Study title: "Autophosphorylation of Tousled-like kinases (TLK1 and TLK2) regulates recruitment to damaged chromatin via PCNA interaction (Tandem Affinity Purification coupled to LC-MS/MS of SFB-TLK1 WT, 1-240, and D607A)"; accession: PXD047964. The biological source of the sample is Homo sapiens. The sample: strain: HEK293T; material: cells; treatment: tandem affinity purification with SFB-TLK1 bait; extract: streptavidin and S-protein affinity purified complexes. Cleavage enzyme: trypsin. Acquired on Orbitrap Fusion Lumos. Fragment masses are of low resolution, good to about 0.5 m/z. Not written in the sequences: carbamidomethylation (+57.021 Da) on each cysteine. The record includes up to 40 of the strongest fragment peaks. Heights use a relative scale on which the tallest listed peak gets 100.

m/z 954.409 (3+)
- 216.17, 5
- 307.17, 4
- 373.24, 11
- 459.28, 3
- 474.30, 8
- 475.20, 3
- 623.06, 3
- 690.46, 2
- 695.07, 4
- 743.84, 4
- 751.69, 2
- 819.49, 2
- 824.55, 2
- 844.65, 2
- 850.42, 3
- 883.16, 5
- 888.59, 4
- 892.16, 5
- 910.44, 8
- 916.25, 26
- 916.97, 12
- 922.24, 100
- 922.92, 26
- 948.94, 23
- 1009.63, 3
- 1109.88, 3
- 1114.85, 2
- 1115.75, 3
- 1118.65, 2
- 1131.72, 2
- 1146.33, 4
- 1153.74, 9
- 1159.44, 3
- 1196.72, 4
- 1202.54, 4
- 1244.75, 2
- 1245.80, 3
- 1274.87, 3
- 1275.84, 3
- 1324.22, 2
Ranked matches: {"TNNESSNHSFGSLGSLS[+79.9663]DKESETPEK": "55%", "TNNESSNHSFGSLGS[+79.9663]LSDKESETPEK": "20%", "TNNESSNHSFGS[+79.9663]LGSLSDKESETPEK": "5%"}
Observed mass: 2860.205 Da
Fragment assignments (first sequence): 216.17 -> b(2) | 373.24 -> y(3) | 459.28 -> b(4) | 474.30 -> y(4) | 475.20 -> y(4) isotope | 690.46 -> y(6) | 695.07 -> y(13)-H3PO4++ | 819.49 -> y(7) | 922.24 -> precursor-H3PO4+++ | 1109.88 -> y(21)-H3PO4++ | 1118.65 -> b(10) | 1131.72 -> y(10)-H3PO4 | 1274.87 -> y(24)-H3PO4++